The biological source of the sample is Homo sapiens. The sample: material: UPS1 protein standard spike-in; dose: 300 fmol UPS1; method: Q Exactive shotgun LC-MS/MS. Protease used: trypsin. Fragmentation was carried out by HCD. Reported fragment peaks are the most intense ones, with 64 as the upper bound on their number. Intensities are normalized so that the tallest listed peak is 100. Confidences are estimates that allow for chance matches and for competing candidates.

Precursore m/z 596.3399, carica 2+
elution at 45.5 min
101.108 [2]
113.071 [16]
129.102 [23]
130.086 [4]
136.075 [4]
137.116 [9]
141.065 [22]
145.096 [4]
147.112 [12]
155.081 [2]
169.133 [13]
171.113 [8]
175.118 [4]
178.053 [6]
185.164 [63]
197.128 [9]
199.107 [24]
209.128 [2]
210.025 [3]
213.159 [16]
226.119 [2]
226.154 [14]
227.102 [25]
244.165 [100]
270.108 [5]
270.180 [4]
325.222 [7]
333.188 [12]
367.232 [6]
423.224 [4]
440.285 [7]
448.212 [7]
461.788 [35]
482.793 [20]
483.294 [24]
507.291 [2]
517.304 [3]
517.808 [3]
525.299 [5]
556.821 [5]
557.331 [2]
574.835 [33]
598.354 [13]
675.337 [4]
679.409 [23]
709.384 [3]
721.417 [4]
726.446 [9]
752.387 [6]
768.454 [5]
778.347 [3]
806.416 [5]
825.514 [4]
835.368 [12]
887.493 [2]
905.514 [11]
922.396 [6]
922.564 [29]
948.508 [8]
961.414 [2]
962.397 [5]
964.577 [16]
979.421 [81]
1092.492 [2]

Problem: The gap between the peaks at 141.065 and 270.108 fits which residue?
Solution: The step is 129.043; glutamate (E) has residue mass 129.043 and matches it.

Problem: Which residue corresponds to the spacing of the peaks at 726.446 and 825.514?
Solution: Gap 99.068: valine (V), residue mass 99.068.

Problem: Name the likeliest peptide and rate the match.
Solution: (carb)-PEPVKSAPVPK 99%

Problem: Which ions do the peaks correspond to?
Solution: [(244.165, "y2"), (461.788, "y9^2"), (922.564, "y9"), (483.294, "internal-PVKSA"), (129.102, "y1-H2O"), (141.065, "b1"), (113.071, "a1"), (226.154, "y2-H2O"), (598.354, "y6"), (147.112, "y1"), (726.446, "y7"), (948.508, "b9"), (440.285, "y4"), (448.212, "b4-H2O"), (325.222, "y3-H2O"), (752.387, "b7"), (270.108, "b2"), (825.514, "y8"), (130.086, "y1-NH3"), (517.808, "y10-H2O^2 M+1"), (517.304, "y10-H2O^2"), (101.108, "immonium K")]

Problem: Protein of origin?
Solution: Histone H2B type 1-M (H2BC14, Q99879), residues 2 to 12.

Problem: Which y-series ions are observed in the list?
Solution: y1, y2, y4, y6, y7, y8 and y9.